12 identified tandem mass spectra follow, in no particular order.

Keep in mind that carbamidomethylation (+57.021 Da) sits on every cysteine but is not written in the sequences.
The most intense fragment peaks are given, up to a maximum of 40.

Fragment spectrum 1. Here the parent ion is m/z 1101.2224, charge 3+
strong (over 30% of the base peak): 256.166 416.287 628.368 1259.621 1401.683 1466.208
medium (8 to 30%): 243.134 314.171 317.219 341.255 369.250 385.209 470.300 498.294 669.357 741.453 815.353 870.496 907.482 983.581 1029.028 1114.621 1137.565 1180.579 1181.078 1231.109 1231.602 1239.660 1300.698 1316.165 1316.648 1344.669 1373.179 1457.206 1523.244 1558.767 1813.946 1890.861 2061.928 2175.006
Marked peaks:
m/z 317.219: y3
m/z 416.287: y4
m/z 628.368: y6
m/z 741.453: y7
m/z 870.496: y8
m/z 983.581: y9
m/z 1114.621: y10
m/z 1300.698: y11
m/z 1813.946: y15
m/z 907.482: y15 2+
m/z 1029.028: y17 2+
m/z 1180.579: y20 2+
m/z 1231.109: y21 2+
m/z 1259.621: y22 2+
m/z 1316.165: y23 2+
m/z 1344.669: y24 2+
m/z 1373.179: y25 2+
m/z 1401.683: y26 2+
m/z 1466.208: y27 2+
m/z 256.166: b3
m/z 369.250: b4
m/z 498.294: b5
m/z 669.357: b8
m/z 1457.206: y27-H2O 2+
m/z 341.255: a4
m/z 470.300: a5
m/z 243.134: int(LE)
m/z 314.171: int(ALE)
m/z 385.209: int(AALE)
m/z 1181.078: y20 2+ iso1
m/z 1231.602: y21 2+ iso1
Sequences that fit:
#1 LAALEGGGLGTSTDQDVREEWMLELPDVGLK via the M+2 peak, probability 99%
Backbone bonds with an ion: 19 of 30; Species: Drosophila melanogaster

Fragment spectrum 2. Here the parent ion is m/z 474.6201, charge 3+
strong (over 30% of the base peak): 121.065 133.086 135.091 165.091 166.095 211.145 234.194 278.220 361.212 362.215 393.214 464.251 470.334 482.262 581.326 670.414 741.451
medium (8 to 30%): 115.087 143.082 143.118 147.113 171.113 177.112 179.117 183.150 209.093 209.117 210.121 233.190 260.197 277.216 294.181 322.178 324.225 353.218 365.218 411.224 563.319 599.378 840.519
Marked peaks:
m/z 147.113: y1
m/z 260.197: y2
m/z 470.334: y4
m/z 599.378: y5
m/z 670.414: y6
m/z 741.451: y7
m/z 840.519: y8
m/z 411.224: b4
m/z 482.262: b5
m/z 581.326: b6
m/z 209.093: b2-H2O
m/z 322.178: b3-H2O
m/z 393.214: b4-H2O
m/z 464.251: b5-H2O
m/z 563.319: b6-H2O
m/z 115.087: int(AA-CO)
m/z 143.082: int(AA)
m/z 143.118: int(AV-CO)
m/z 171.113: int(AV)
m/z 183.150: int(PL-CO)
m/z 211.145: int(PL)
m/z 353.218: int(PLAA)
Sequences that fit:
#1 EPLAAVVAAEPLLK via the M+1 peak, probability 99%
Backbone bonds with an ion: 9 of 13; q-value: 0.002; Species: Drosophila melanogaster

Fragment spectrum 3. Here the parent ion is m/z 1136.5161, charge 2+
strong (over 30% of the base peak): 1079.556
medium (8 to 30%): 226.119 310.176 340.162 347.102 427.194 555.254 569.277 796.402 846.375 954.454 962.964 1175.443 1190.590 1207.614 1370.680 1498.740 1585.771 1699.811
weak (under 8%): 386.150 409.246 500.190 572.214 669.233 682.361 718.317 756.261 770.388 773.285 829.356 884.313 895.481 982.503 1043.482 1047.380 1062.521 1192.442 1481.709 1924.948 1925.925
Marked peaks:
m/z 310.176: y2
m/z 409.246: y3
m/z 569.277: y4
m/z 682.361: y5
m/z 796.402: y6
m/z 982.503: y8
m/z 1079.556: y9
m/z 1207.614: y10
m/z 1370.680: y11
m/z 1498.740: y12
m/z 1585.771: y13
m/z 1699.811: y14
m/z 962.964: y16 2+
m/z 347.102: b3
m/z 572.214: b5
m/z 773.285: b7
m/z 1062.521: y9-NH3
m/z 1190.590: y10-NH3
m/z 1481.709: y12-NH3
m/z 954.454: y16-NH3 2+
m/z 669.233: b6-NH3
m/z 756.261: b7-NH3
m/z 884.313: b8-NH3
m/z 1047.380: b9-NH3
m/z 1175.443: b10-NH3
m/z 226.119: int(PQ)
m/z 340.162: int(PQN)
m/z 386.150: int(CPQ)
m/z 427.194: int(PQNS)
m/z 500.190: int(CPQN)
m/z 555.254: int(PQNSQ)
m/z 718.317: int(PQNSQY)
Sequences that fit:
#1 GECPQNSQYQPSVNLCVYK via the M+1 peak, probability 99%
Backbone bonds with an ion: 13 of 18; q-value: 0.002; Species: Drosophila melanogaster

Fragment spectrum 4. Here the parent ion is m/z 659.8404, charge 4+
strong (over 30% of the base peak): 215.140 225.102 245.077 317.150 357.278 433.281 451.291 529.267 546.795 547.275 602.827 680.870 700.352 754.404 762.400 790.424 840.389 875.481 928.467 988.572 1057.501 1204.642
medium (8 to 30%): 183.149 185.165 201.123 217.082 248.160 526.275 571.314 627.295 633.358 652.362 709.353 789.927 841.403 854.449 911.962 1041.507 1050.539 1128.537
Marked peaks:
m/z 248.160: y2
m/z 633.358: y5
m/z 762.400: y6
m/z 875.481: y7
m/z 988.572: y8
m/z 1204.642: y10
m/z 602.827: y10 2+
m/z 652.362: y11 2+
m/z 680.870: y12 2+
m/z 754.404: y13 2+
m/z 789.927: y14 2+
m/z 854.449: y15 2+
m/z 911.962: y16 2+
m/z 571.314: b5
m/z 700.352: b6
m/z 928.467: b8
m/z 1057.501: b9
m/z 1128.537: b10
m/z 217.082: int(SE)
m/z 245.077: int(DE)
m/z 790.424: y14 2+ iso1
Sequences that fit:
#1 AKELEELDEAFGVSEILEQEKTK via the M+1 peak, probability 99%
Backbone bonds with an ion: 14 of 22; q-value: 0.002

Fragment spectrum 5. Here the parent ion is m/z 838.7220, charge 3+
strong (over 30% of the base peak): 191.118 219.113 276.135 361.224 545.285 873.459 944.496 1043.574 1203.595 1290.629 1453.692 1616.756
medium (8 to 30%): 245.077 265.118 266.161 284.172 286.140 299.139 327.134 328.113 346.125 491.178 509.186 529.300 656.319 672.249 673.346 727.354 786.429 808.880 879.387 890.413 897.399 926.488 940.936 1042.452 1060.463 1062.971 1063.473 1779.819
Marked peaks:
m/z 284.172: y2
m/z 545.285: y5
m/z 673.346: y6
m/z 786.429: y7
m/z 873.459: y8
m/z 944.496: y9
m/z 1043.574: y10
m/z 1203.595: y11
m/z 1290.629: y12
m/z 1453.692: y13
m/z 727.354: y13 2+
m/z 1616.756: y14
m/z 808.880: y14 2+
m/z 1779.819: y15
m/z 890.413: y15 2+
m/z 940.936: y16 2+
m/z 1062.971: y18 2+
m/z 219.113: b2
m/z 276.135: b3
m/z 897.399: b8
m/z 1060.463: b9
m/z 266.161: y2-H2O
m/z 656.319: y6-NH3
m/z 926.488: y9-H2O
m/z 879.387: b8-H2O
m/z 1042.452: b9-H2O
m/z 191.118: a2
m/z 245.077: int(DE)
m/z 265.118: int(TY)
m/z 286.140: int(GID)
m/z 299.139: int(YY-CO)
m/z 327.134: int(YY)
m/z 328.113: int(DET-H2O)
m/z 346.125: int(DET)
m/z 509.186: int(DETY)
m/z 1063.473: y18 2+ iso1
Sequences that fit:
#1 FAGIDETYYYSCVASLQGGFHK via the M+1 peak, probability 99%
Backbone bonds with an ion: 16 of 21; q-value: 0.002

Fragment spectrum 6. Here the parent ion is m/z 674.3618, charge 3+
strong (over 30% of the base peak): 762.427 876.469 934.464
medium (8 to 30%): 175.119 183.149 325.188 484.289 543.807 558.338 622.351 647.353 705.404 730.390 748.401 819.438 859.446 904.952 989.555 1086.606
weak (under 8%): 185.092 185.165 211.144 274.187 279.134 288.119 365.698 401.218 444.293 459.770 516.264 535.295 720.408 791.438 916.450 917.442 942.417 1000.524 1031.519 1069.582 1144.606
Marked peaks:
m/z 175.119: y1
m/z 274.187: y2
m/z 444.293: y4
m/z 558.338: y5
m/z 705.404: y6
m/z 762.427: y7
m/z 876.469: y8
m/z 989.555: y9
m/z 1086.606: y10
m/z 543.807: y10 2+
m/z 484.289: b4
m/z 647.353: b5
m/z 748.401: b6
m/z 819.438: b7
m/z 934.464: b8
m/z 1031.519: b9
m/z 516.264: b9 2+
m/z 1144.606: b10
m/z 859.446: y8-NH3
m/z 1069.582: y10-NH3
m/z 535.295: y10-NH3 2+
m/z 730.390: b6-H2O
m/z 365.698: b6-H2O 2+
m/z 401.218: b7-H2O 2+
m/z 916.450: b8-H2O
m/z 917.442: b8-NH3
m/z 720.408: a6
m/z 791.438: a7
m/z 183.149: int(PI-CO)
m/z 211.144: int(PI)
m/z 288.119: int(TAD)
m/z 325.188: int(PIN)
Sequences that fit:
#1 RIVDYTADPINGFNAVVR via the M+1 peak, probability 99%
Backbone bonds with an ion: 13 of 17; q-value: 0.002; Species: Drosophila melanogaster

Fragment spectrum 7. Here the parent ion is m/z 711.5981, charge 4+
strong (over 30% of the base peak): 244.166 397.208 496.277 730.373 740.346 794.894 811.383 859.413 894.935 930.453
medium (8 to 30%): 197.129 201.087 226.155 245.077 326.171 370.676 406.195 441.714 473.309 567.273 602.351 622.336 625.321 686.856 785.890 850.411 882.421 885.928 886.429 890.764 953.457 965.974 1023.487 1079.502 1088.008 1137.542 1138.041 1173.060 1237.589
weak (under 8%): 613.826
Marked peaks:
m/z 244.166: y2
m/z 473.309: y4
m/z 602.351: y5
m/z 622.336: y10 2+
m/z 686.856: y11 2+
m/z 730.373: y12 2+
m/z 794.894: y13 2+
m/z 859.413: y14 2+
m/z 894.935: y15 2+
m/z 930.453: y16 2+
m/z 965.974: y17 2+
m/z 1023.487: y18 2+
m/z 1088.008: y19 2+
m/z 1137.542: y20 2+
m/z 1173.060: y21 2+
m/z 1237.589: y22 2+
m/z 890.764: y24 3+
m/z 226.155: y2-H2O
m/z 613.826: y10-NH3 2+
m/z 785.890: y13-H2O 2+
m/z 850.411: y14-H2O 2+
m/z 885.928: y15-H2O 2+
m/z 886.429: y15-NH3 2+
m/z 1079.502: y19-NH3 2+
m/z 197.129: int(PV)
m/z 201.087: int(EA)
m/z 245.077: int(ED)
m/z 326.171: int(PVE)
m/z 397.208: int(PVEA)
m/z 496.277: int(PVEAV)
m/z 625.321: int(PVEAVE)
m/z 1138.041: y20 2+ iso1
Sequences that fit:
#1 ATPVEAVEDAAAEESEQQQKEETKPK via the M+1 peak, probability 99%
Backbone bonds with an ion: 17 of 25; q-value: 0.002; Species: Drosophila melanogaster

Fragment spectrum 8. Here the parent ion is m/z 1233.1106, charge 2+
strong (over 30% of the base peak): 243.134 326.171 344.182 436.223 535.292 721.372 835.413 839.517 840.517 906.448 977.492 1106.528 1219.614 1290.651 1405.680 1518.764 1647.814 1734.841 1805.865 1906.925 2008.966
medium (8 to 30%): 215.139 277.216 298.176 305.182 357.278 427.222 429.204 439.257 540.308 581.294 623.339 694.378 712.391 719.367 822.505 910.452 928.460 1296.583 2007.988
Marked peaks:
m/z 305.182: y3
m/z 436.223: y4
m/z 535.292: y5
m/z 721.372: y6
m/z 835.413: y7
m/z 906.448: y8
m/z 977.492: y9
m/z 1106.528: y10
m/z 1219.614: y11
m/z 1290.651: y12
m/z 1405.680: y13
m/z 1518.764: y14
m/z 1647.814: y15
m/z 1734.841: y16
m/z 1805.865: y17
m/z 1906.925: y18
m/z 2007.988: y19
m/z 243.134: b2
m/z 344.182: b3
m/z 326.171: b3-H2O
m/z 439.257: b4-H2O
m/z 540.308: b5-H2O
m/z 712.391: b7-H2O
m/z 928.460: b9-H2O
m/z 215.139: a2
Sequences that fit:
#1 LETLTTASEIDALEAANWVMSAK via the M+1 peak, probability 90%
Backbone bonds with an ion: 19 of 22; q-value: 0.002; Species: Drosophila melanogaster

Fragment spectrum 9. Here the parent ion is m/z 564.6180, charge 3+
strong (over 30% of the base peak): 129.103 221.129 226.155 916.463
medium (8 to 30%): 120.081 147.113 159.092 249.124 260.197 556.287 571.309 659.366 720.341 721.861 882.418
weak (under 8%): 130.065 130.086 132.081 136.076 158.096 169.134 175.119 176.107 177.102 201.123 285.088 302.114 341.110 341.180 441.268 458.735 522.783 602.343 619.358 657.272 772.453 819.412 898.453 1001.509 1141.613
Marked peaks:
m/z 147.113: y1
m/z 260.197: y2
m/z 720.341: y6
m/z 819.412: y7
m/z 916.463: y8
m/z 458.735: y8 2+
m/z 522.783: y9 2+
m/z 1141.613: y10
m/z 571.309: y10 2+
m/z 721.861: y12 2+
m/z 249.124: b2
m/z 129.103: y1-H2O
m/z 130.086: y1-NH3
m/z 898.453: y8-H2O
m/z 221.129: a2
m/z 226.155: int(PK)
m/z 302.114: int(WD)
m/z 341.180: int(DPK)
m/z 657.272: int(PVSEED)
m/z 120.081: immonium F
m/z 159.092: immonium W
Sequences that fit:
#1 TFWDPKPVSEEDLK via the M+1 peak, probability 99%
Backbone bonds with an ion: 8 of 13; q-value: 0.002

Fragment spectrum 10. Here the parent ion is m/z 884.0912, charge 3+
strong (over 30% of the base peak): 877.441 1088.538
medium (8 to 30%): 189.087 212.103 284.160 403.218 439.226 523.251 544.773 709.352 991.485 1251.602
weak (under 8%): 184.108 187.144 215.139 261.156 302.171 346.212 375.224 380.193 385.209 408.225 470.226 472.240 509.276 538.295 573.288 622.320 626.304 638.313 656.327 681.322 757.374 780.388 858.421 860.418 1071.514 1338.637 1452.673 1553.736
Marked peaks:
m/z 261.156: y2
m/z 408.225: y3
m/z 523.251: y4
m/z 622.320: y5
m/z 709.352: y6
m/z 780.388: y7
m/z 877.441: y8
m/z 439.226: y8 2+
m/z 991.485: y9
m/z 1088.538: y10
m/z 544.773: y10 2+
m/z 1251.602: y11
m/z 626.304: y11 2+
m/z 1338.637: y12
m/z 1452.673: y13
m/z 1553.736: y14
m/z 189.087: b2
m/z 302.171: b3
m/z 403.218: b4
m/z 860.418: y8-NH3
m/z 1071.514: y10-NH3
m/z 284.160: b3-H2O
m/z 385.209: b4-H2O
m/z 472.240: b5-H2O
m/z 573.288: b6-H2O
m/z 375.224: a4
m/z 184.108: int(PN-CO)
m/z 187.144: int(TL-CO)
m/z 212.103: int(PN)
m/z 215.139: int(TL)
m/z 380.193: int(PNPA)
m/z 470.226: int(PASVD)
Sequences that fit:
#1 STLTSTTTTTTTNSYPNPASVDFNK via the M+1 peak, probability 99%
Backbone bonds with an ion: 16 of 24; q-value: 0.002; Species: Drosophila melanogaster

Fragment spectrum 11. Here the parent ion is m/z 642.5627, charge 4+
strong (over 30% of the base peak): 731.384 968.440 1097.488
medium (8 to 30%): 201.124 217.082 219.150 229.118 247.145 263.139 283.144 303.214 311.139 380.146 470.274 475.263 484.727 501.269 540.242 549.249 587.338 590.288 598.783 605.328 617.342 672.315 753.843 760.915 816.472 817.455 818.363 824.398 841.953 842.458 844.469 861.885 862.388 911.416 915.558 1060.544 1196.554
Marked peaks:
m/z 303.214: y2
m/z 475.263: y4
m/z 590.288: y5
m/z 824.398: y7
m/z 911.416: y8
m/z 968.440: y9
m/z 484.727: y9 2+
m/z 1097.488: y10
m/z 549.249: y10 2+
m/z 1196.554: y11
m/z 598.783: y11 2+
m/z 672.315: y12 2+
m/z 753.843: y13 2+
m/z 818.363: y14 2+
m/z 861.885: y15 2+
m/z 470.274: b4
m/z 617.342: b5
m/z 731.384: b6
m/z 844.469: b7
m/z 1060.544: b9
m/z 540.242: y10-H2O 2+
m/z 816.472: a7
m/z 201.124: int(IS)
m/z 217.082: int(SE)
m/z 219.150: int(FV-CO)
m/z 229.118: int(VE)
m/z 247.145: int(FV)
m/z 283.144: int(YF-CO)
m/z 311.139: int(YF)
m/z 380.146: int(SEY)
m/z 862.388: y15 2+ iso1
Sequences that fit:
#1 LREAFNISEYFVEGSSFDGDRK via the M+1 peak, probability 99%
Backbone bonds with an ion: 15 of 21; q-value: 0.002; Species: Drosophila melanogaster

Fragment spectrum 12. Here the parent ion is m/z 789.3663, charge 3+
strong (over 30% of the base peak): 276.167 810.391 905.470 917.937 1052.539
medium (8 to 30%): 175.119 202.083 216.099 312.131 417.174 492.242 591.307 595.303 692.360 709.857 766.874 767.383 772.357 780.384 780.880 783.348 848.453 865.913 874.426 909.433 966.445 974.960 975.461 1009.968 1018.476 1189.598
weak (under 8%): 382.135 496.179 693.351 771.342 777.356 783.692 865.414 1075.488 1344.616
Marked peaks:
m/z 175.119: y1
m/z 276.167: y2
m/z 492.242: y4
m/z 591.307: y5
m/z 692.360: y6
m/z 848.453: y8
m/z 905.470: y9
m/z 1052.539: y10
m/z 1189.598: y11
m/z 595.303: y11 2+
m/z 709.857: y13 2+
m/z 766.874: y14 2+
m/z 810.391: y15 2+
m/z 874.426: y16 2+
m/z 917.937: y17 2+
m/z 974.960: y18 2+
m/z 1018.476: y19 2+
m/z 216.099: b3
m/z 417.174: b5
m/z 865.414: y16-H2O 2+
m/z 865.913: y16-NH3 2+
m/z 909.433: y17-NH3 2+
m/z 966.445: y18-NH3 2+
m/z 1009.968: y19-NH3 2+
m/z 312.131: b4-H2O
m/z 202.083: int(SN)
m/z 975.461: y18 2+ iso1
Sequences that fit:
#1 AGSNSNSQSNTQHFGGVTVTDTR via the M+1 peak, probability 99%
Backbone bonds with an ion: 17 of 22; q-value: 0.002

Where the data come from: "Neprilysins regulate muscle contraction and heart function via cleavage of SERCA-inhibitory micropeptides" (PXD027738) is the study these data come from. The specimen is from Drosophila melanogaster. Larval homogenates in DDM lysis buffer; anti-GFP MicroBead pull-down; on-column reduction, alkylation and trypsin/LysC digestion; nano-RP C18 LC, 60 min gradient; Q Exactive Plus Orbitrap with HCD; label-free quantification. Recorded for this sample: material: third instar larvae; genotype: mef2-Gal4 > UAS-Nep4A::roGFP (muscle overexpression of GFP-tagged Nep4); treatment: bait: Nep4A::roGFP; extract: anti-GFP pull-down, on-bead tryptic digest. The protease here was trypsin.